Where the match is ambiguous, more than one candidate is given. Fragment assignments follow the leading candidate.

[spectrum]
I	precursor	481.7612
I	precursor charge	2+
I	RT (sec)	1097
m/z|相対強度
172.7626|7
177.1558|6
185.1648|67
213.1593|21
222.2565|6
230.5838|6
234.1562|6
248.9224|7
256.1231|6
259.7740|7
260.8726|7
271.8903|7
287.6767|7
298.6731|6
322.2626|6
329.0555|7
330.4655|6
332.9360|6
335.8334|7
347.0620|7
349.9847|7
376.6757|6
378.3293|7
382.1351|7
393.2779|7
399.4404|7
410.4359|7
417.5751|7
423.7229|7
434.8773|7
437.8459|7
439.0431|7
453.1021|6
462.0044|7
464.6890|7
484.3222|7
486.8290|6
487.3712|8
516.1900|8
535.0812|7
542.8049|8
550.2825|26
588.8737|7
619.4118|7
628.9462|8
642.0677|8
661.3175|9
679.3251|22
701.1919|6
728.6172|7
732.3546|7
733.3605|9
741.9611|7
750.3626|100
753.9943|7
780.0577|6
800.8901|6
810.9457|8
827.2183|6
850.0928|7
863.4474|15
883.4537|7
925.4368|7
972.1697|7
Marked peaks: 750.3626 is y8+, 185.1648 is a2+, 550.2825 is y6+, 679.3251 is y7+, 213.1593 is b2+, 863.4474 is y9+, 661.3175 is y7-H2O+, 732.3546 is y8-H2O+
Candidate peptides:
- VLAETGGSTK (good)
Error: -0.2 ppm; Share of listed intensity explained: 41%; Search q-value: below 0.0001; Protein match: Elongation factor Tu (CHLRE_06g259150v5, A0A2K3DML6); Species: Chlamydomonas reinhardtii; Neutral mass: 961.508 Da; Order taken from the database: T5-K10

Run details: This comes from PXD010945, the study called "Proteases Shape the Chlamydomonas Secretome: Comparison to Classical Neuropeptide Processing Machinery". Species sampled: Chlamydomonas reinhardtii. Soluble secretome of mating Chlamydomonas reinhardtii gametes (plus and minus mixed) was analysed to find proteases and cleaved extracellular matrix proteins such as pherophorins. Proteins were fractionated by SDS-PAGE gel slices and identified by LC-MS/MS. Runs are replicate secretome preparations without a comparison between conditions. Sample details: material: soluble secretome of mating gametes; extract: SDS-PAGE gel slice, tryptic digest. Digestion of the proteins employed trypsin. Spectra were acquired on Orbitrap Fusion.